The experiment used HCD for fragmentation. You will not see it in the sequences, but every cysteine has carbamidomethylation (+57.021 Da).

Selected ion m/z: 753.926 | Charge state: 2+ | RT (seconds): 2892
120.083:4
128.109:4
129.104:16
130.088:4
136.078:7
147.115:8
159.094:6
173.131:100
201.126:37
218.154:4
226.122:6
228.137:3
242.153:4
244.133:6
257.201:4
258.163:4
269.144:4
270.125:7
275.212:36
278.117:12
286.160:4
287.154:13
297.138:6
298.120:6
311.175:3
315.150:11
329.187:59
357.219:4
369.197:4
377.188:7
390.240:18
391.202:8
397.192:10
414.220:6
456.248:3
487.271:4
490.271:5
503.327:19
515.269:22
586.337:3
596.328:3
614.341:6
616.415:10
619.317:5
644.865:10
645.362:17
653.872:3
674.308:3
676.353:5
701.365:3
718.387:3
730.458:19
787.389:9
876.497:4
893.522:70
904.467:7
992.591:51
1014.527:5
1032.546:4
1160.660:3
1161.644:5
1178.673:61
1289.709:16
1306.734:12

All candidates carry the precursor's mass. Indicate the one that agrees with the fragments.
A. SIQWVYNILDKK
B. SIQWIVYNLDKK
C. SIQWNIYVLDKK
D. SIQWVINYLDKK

Option: A; peptide: SIQWVYNILDKK. Count the b and y ions that match: 15 for A, 11 for B, 11 for C and 13 for D.

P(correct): 0.99
Assigned peaks: 129.104 -> y1-H2O+ | 130.088 -> y1-NH3+ | 136.078 -> Imm-Y | 147.115 -> y1+ | 159.094 -> Imm-W | 173.131 -> a2+ | 201.126 -> b2+ | 228.137 -> int. NI | 242.153 -> int. IQ | 244.133 -> int. DK | 257.201 -> y2-H2O+ | 258.163 -> int. WV-CO | 275.212 -> y2+ | 278.117 -> int. YN | 286.160 -> int. WV | 287.154 -> int. QW-CO | 311.175 -> b3-H2O+ | 315.150 -> int. QW | 329.187 -> b3+ | 357.219 -> y6-NH3++ | 377.188 -> int. VYN | 390.240 -> y3+ | 391.202 -> int. YNI | 414.220 -> int. QWV | 487.271 -> a4+ | 490.271 -> int. VYNI | 503.327 -> y4+ | 515.269 -> b4+ | 596.328 -> b5-H2O+ | 614.341 -> b5+ | 616.415 -> y5+ | 644.865 -> y10-H2O++ | 645.362 -> y10-NH3++ | 653.872 -> y10++ | 730.458 -> y6+ | 876.497 -> y7-NH3+ | 893.522 -> y7+ | 992.591 -> y8+ | 1160.660 -> y9-H2O+ | 1161.644 -> y9-NH3+ | 1178.673 -> y9+ | 1289.709 -> y10-NH3+ | 1306.734 -> y10+